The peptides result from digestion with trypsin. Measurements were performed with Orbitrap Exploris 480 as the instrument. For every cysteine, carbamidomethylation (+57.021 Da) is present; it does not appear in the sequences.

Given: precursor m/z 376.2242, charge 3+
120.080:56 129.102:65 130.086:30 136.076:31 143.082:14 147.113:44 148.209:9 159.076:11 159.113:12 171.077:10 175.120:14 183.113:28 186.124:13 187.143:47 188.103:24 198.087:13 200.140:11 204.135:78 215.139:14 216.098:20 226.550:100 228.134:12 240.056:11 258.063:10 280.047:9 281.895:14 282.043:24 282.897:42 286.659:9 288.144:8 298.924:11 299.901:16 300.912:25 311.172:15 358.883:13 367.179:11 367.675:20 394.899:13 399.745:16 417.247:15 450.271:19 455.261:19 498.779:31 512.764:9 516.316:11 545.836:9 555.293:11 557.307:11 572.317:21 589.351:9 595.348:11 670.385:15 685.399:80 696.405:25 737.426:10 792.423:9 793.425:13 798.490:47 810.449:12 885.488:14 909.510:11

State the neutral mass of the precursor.
It is 1125.651 Da, since (m/z − 1.00728) × 3 gives that value.

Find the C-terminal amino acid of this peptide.
It is lysine (K).

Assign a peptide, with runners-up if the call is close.
INTLIRPDGK
Certainty: 99%

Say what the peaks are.
y(1) at 147.113, y(2) at 204.135, y(5) at 572.317, y(5)++ at 286.659, y(6) at 685.399, y(7) at 798.490, y(7)++ at 399.745, y(8)++ at 450.271, b(2) at 228.134, y(1)-H2O at 129.102, y(1)-NH3 at 130.086, y(2)-H2O at 186.124, y(5)-NH3 at 555.293, y(9)-NH3++ at 498.779, b(3)-H2O at 311.172, a(2) at 200.140

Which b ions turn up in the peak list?
b2.